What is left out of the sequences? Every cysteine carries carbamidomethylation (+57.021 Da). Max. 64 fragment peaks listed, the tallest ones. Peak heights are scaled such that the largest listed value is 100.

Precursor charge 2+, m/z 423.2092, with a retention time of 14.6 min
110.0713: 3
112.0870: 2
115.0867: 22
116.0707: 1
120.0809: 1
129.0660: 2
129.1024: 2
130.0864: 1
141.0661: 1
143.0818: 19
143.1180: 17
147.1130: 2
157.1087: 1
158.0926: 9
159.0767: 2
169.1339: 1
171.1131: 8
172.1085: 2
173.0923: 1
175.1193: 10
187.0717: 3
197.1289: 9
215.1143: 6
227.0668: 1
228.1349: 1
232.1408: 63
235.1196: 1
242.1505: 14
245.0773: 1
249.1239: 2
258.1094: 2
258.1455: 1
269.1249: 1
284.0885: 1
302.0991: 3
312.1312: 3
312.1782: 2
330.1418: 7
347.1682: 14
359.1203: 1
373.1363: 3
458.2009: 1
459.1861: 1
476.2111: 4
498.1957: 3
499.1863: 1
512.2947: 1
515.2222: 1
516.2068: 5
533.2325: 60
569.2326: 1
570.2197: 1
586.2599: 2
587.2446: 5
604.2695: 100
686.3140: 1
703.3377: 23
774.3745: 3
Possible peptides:
* AAVAGEDGR - firm
PTMs: none
Chemical formula: C33H56N12O14
Theoretical neutral mass: 844.4039 Da
Precursor mass error: -0.1 ppm
Cleavages seen: 8 of 8
Stretches of unproven order: none
Annotated peaks:
112.0870 → immonium R-NH3
115.0867 → a2
129.0660 → int(AG)
143.0818 → b2
143.1180 → int(AV-CO)
157.1087 → y1-H2O
158.0926 → y1-NH3
159.0767 → int(GE-CO)
171.1131 → int(AV)
175.1193 → y1
187.0717 → int(GE)
215.1143 → y2-NH3
227.0668 → int(ED-H2O)
228.1349 → int(VAG)
232.1408 → y2
242.1505 → b3
245.0773 → int(ED)
258.1094 → int(AGE)
284.0885 → int(GED-H2O)
302.0991 → int(GED)
330.1418 → y3-NH3
347.1682 → y3
359.1203 → int(GEDG)
373.1363 → int(AGED)
458.2009 → y4-H2O
459.1861 → y4-NH3
476.2111 → y4
515.2222 → y5-H2O
516.2068 → y5-NH3
533.2325 → y5
586.2599 → y6-H2O
587.2446 → y6-NH3
604.2695 → y6
686.3140 → y7-NH3
703.3377 → y7
774.3745 → y8

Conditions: Taxonomy: Homo sapiens. HEK293T cells overexpressing Flag-tagged Amuc_2172 or control vector; anti-Flag magnetic bead immunoprecipitation; LC-MS/MS on Orbitrap Fusion Lumos. The sample: strain: HEK293T; material: cells; genotype: overexpression of Flag-tagged Amuc_2172; treatment: bait: Flag-Amuc_2172; extract: anti-Flag immunoprecipitation. Protease used: trypsin. Spectra from Orbitrap Fusion Lumos, fragmentation method HCD.